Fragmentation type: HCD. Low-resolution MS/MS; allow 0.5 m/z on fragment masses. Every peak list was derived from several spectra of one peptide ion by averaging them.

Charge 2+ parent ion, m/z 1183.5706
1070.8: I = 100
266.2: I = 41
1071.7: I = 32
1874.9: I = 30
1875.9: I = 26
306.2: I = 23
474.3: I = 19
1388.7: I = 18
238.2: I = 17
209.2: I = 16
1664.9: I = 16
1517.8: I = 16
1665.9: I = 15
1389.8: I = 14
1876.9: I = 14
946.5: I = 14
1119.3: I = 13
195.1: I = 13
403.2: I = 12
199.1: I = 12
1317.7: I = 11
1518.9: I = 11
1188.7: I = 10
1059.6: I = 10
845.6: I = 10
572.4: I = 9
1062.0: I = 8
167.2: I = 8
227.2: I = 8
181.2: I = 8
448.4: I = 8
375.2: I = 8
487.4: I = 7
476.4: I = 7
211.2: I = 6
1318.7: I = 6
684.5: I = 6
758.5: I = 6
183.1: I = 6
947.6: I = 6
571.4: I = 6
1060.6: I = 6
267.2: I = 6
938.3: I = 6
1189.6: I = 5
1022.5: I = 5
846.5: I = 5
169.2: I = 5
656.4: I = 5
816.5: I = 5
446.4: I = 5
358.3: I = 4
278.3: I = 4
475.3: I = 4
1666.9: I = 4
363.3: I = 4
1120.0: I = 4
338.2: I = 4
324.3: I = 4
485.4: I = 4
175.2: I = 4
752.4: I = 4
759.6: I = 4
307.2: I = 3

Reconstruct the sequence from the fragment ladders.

The neutral mass of the precursor (m/z 1183.5706, 2+) is 2365.127 Da.

The y ladder begins at 19.018 (water plus a proton) and is read from the C-terminus:
y1 175.2: +156.2 = R
y2 338.2: +163.0 = Y
y3 485.4: +147.2 = F
y4 572.4: +87.0 = S
y5 758.5: +186.1 = W
y6 845.6: +87.1 = S
y7 946.5: +100.9 = T
y8 1059.6: +113.1 = L/I
y9 1188.7: +129.1 = E
y10 1317.7: +129.0 = E
y11 1388.7: +71.0 = A
y12 1517.8: +129.1 = E
y13 1664.9: +147.1 = F
y15 1874.9: +210.0 = a gap that could be L/I + P
Delta (MH+ - last y): 491.2 = an unresolved gap

With a proton (1.007) as the starting point, the b ladder from the N-terminus reads:
b2 227.2: +226.2 = a gap that could be E + P, or L/I + L/I
b3 324.3: +97.1 = P

From b 324.3, y 1874.9 and the neutral mass: 167.9 = a gap that could be A + P

These steps get as far as <226.2>P<167.9><210.0>FEAEELTSWSFYR, leaving the gaps open. Read L as L or I.

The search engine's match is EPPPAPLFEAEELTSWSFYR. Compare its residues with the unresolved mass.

EP weighs 226.095, for the gap of 226.2.
PA weighs 168.090, for the gap of 167.9.
PL weighs 210.137, for the gap of 210.0.
Total: 2365.127 Da calculated, 2365.127 Da from the precursor.

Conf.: near certain, 99%
Assigned peaks:
| m/z | ion |
|---|---|
| 1070.8 | y18++ |
| 1874.9 | y15 |
| 1875.9 | y15 13C |
| 306.2 | b3-H2O |
| 474.3 | b5-H2O |
| 1388.7 | y11 |
| 209.2 | b2-H2O |
| 1664.9 | y13 |
| 1517.8 | y12 |
| 1665.9 | y13 13C |
| 1389.8 | y11 13C |
| 946.5 | y7 |
| 1119.3 | y19++ |
| 403.2 | b4-H2O |
| 199.1 | a2 |
| 1317.7 | y10 |
| 1518.9 | y12 13C |
| 1188.7 | y9 |
| 1059.6 | y8 |
| 845.6 | y6 |
| 572.4 | y4 |
| 227.2 | b2 |
| 1318.7 | y10 13C |
| 684.5 | b7-H2O |
| 758.5 | y5 |
| 947.6 | y7 13C |
| 571.4 | b6-H2O |
| 1060.6 | y8 13C |
| 1189.6 | y9 13C |
| 846.5 | y6 13C |
| 338.2 | y2 |
| 324.3 | b3 |
| 485.4 | y3 |
| 175.2 | y1 |